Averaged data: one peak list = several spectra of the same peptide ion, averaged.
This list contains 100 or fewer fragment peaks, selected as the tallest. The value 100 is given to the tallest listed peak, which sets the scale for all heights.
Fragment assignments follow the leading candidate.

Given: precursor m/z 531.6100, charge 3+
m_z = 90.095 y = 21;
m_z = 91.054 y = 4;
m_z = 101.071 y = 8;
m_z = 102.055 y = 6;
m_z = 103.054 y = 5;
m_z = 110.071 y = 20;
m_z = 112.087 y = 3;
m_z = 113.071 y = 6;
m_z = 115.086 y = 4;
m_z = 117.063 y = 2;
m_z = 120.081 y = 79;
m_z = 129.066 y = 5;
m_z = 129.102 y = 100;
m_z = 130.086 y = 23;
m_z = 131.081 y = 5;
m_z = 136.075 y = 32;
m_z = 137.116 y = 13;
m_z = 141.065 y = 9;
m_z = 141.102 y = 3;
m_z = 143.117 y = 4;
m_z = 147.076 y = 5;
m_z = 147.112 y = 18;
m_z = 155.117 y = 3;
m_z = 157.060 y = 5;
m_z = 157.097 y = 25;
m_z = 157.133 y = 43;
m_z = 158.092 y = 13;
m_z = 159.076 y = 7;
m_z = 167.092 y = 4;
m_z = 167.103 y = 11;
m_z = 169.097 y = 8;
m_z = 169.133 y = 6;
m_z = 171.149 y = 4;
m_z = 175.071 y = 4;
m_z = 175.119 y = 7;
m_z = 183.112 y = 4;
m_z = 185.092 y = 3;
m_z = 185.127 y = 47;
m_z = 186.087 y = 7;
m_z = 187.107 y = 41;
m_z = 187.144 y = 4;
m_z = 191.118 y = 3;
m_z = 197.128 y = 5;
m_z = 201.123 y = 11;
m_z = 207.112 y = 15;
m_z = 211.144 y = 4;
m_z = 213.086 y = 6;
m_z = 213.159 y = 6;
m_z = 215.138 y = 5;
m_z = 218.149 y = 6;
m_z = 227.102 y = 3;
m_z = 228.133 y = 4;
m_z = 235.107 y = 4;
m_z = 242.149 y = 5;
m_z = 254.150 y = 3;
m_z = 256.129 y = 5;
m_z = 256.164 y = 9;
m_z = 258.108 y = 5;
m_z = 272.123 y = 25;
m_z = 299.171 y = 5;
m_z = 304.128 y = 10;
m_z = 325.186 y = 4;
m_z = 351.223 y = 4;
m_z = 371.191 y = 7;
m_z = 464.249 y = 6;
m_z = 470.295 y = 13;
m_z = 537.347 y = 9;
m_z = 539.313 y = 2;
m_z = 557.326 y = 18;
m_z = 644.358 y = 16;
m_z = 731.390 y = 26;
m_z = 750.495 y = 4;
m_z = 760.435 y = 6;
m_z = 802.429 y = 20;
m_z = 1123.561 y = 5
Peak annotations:
185.127 y(1) +R(+10)
256.164 y(2) +A
470.295 y(4) +TL
557.326 y(5) +S
644.358 y(6) +S
731.390 y(7) +S
802.429 y(8) +A
157.097 b(2) +GV
272.123 b(3) +D
371.191 b(4) +V
539.313 y(5)-H2O
129.102 a(2)
131.081 internal AS-CO
141.065 internal AS-H2O
147.076 internal SS-CO
157.060 internal SS-H2O
159.076 internal AS
169.097 internal VS-H2O
175.071 internal SS
187.107 internal VS
187.144 internal TL-CO
197.128 internal TL-H2O
207.112 internal SF-CO
215.138 internal TL
235.107 internal SF
120.081 immonium F
ID: GVDVVSSFASSSTLAR(+10) (99%)
Modified residues: a heavy SILAC label on R16 | Formula: C61[13C]6H111N15[15N]4O25 | Calculated mass: 1591.8081 Da | Share of listed intensity explained: 56% | Protein: Molybdate-binding protein ModA (modA, P37329) | Stretches of unproven order: G1-V2, V5-F8, T13-L14

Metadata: Material from Escherichia coli was analysed. The method of fragmentation was HCD.